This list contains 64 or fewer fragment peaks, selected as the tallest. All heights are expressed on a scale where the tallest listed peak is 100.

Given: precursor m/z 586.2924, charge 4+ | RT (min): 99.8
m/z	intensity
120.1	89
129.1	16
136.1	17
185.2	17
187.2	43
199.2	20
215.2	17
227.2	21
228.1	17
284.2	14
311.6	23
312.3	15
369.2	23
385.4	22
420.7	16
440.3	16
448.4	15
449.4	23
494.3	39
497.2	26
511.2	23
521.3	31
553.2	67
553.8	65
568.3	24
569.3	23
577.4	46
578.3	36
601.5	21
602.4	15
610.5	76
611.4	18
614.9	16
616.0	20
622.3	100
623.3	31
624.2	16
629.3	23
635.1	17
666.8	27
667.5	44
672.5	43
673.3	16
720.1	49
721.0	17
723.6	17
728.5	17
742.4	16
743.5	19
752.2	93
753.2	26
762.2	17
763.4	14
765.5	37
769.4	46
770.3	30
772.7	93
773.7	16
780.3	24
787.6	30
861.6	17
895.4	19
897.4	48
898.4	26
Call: HQDLQFAGLLNPLDSPHHM[+15.9949]R
Match confidence: medium
Lower-ranked matches: HQDLQFAGILNPLDSPHHM[+15.9949]R, very low
Assignments (best match): immonium F = 120.1, b5²⁺ = 311.6, b6²⁺ = 385.4, b7²⁺ = 420.7, y7²⁺ = 448.4, b8²⁺ = 449.4, b4 = 494.3, y9²⁺ or b10-H2O²⁺ = 553.2, y10²⁺ = 610.5, b5 = 622.3, b5+i = 623.3, y11²⁺ = 666.8, y12²⁺ or b19³⁺ = 723.6, y13²⁺ = 752.2, b6 = 769.4, b6+i = 770.3, y6 = 780.3, y14²⁺ = 787.6, y7 = 895.4, b8 = 897.4, b8+i = 898.4

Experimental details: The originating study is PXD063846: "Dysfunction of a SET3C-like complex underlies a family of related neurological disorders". The sample was prepared from Mus musculus. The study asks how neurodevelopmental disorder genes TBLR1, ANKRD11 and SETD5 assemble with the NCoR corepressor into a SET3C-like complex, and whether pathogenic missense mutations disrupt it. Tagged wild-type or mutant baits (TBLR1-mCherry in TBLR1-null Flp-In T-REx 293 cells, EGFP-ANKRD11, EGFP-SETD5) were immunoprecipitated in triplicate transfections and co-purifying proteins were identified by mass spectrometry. Digestion protease: trypsin. Fragment ions were generated by HCD. The fragment scans are low resolution (about ±0.5 m/z).